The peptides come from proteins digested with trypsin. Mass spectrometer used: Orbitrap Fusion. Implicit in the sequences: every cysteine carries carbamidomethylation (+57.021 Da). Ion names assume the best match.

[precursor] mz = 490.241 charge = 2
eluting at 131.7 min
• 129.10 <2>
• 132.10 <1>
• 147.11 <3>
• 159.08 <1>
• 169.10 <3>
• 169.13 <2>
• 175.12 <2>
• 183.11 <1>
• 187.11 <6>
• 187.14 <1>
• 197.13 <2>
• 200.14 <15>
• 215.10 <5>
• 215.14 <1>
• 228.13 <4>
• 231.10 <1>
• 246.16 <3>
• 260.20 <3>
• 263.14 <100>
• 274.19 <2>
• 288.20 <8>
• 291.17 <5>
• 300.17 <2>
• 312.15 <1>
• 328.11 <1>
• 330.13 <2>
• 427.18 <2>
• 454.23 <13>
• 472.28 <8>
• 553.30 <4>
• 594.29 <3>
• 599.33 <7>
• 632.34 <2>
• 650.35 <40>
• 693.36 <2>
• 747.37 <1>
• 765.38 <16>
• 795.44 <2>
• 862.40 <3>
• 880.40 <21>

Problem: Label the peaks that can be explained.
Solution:
147.11: y1 +K
291.17: y3 +GS
454.23: y4 +Y
553.30: y5 +V
650.35: y6 +P
765.38: y7 +D
880.40: y8 +D
215.10: b2 +VD
330.13: b3 +D
427.18: b4 +P
129.10: y1-H2O
632.34: y6-H2O
747.37: y7-H2O
862.40: y8-H2O
187.11: a2
169.13: internal-PV-CO
197.13: internal-PV
263.14: internal-VY
312.15: internal-DPV
328.11: internal-DDP

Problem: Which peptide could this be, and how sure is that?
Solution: VDDPVYGSK
Probability correct: 99%

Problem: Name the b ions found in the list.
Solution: b2, b3 and b4.